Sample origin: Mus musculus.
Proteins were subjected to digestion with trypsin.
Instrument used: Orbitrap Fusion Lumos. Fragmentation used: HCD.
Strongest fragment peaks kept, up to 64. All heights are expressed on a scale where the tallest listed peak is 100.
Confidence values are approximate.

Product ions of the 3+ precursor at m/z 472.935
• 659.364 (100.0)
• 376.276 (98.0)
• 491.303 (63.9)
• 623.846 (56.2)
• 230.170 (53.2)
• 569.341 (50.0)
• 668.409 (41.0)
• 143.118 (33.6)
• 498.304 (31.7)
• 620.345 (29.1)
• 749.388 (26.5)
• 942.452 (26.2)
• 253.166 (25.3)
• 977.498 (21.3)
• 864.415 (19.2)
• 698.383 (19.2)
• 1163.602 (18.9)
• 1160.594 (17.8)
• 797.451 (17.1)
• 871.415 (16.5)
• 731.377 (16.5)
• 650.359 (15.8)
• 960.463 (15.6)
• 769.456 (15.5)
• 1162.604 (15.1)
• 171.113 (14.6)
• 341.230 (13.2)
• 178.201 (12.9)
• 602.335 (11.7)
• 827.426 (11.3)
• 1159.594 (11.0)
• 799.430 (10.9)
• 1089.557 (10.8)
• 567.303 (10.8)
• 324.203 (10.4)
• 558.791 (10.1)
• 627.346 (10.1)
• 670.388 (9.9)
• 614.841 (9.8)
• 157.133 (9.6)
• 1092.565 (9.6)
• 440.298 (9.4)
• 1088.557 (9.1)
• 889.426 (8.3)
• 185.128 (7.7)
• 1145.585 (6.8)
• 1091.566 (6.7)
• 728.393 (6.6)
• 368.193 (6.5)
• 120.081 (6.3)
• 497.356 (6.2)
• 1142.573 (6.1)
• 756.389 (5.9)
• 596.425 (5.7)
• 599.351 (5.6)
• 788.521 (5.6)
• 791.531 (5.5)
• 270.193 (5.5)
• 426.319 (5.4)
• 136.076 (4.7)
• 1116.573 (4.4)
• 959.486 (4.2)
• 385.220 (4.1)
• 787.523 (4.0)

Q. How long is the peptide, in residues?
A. Residues: 10.

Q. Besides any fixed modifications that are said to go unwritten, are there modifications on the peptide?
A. Yes. Reportable: a TMT 6/10/11-plex tag on K10.

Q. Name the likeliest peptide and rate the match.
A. VALRLDEEDK[+229.1629] - confident

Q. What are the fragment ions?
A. [(659.36, "y9^2"), (376.28, "y1"), (491.30, "y2"), (623.85, "y8^2"), (230.17, "tag ion"), (668.41, "b6"), (143.12, "a2"), (498.30, "internal LRLD"), (620.35, "y3"), (749.39, "y4"), (977.50, "y6"), (864.42, "y5"), (797.45, "b7"), (731.38, "y4-H2O"), (650.36, "y9-H2O^2"), (769.46, "a7"), (171.11, "b2"), (341.23, "internal ALR"), (602.34, "y3-H2O"), (567.30, "y7^2"), (558.79, "y7-NH3^2"), (614.84, "y8-H2O^2"), (157.13, "internal AL-CO"), (440.30, "b4"), (185.13, "internal AL"), (270.19, "internal LR"), (1116.57, "y7-NH3"), (959.49, "y6-H2O"), (385.22, "internal RLD")]